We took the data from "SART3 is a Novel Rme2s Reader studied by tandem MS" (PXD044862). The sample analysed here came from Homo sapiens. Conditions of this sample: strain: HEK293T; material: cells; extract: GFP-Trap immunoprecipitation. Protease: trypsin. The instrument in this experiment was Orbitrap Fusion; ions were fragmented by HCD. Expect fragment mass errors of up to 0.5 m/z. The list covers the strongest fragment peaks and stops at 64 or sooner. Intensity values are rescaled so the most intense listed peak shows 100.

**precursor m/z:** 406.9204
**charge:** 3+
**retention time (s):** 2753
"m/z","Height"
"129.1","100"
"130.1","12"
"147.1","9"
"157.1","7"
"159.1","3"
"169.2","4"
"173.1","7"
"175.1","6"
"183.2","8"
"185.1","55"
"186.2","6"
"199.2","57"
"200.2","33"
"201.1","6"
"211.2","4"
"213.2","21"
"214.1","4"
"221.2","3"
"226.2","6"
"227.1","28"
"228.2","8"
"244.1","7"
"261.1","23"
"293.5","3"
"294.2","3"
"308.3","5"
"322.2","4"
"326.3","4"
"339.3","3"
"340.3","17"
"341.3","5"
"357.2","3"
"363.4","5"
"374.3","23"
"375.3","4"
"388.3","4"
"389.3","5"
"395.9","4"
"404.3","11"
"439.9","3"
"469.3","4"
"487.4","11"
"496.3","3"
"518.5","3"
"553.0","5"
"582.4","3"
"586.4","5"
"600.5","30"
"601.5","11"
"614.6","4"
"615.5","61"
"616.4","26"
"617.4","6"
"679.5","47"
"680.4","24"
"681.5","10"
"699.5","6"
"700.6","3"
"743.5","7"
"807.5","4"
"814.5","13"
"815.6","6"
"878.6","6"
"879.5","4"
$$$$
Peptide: ILIAKPIM[Oxidation]FR picked at isotope +1
Conf.: probable
Monoisotopic mass: 1216.7366 Da
Intensity explained: 28%
Residues whose order the peaks leave open: I3-A4, M8-F9
Explained peaks:
- y1, 175.1
- y3, 469.3
- y4, 582.4
- y5, 679.5
- y6, 807.5
- y6++, 404.3
- y8++, 496.3
- y9++, 553.0
- b2, 227.1
- b5-H2O++, 261.1
- a2, 199.2
- b3 or y5++, 340.3
- y5 isotope, 680.4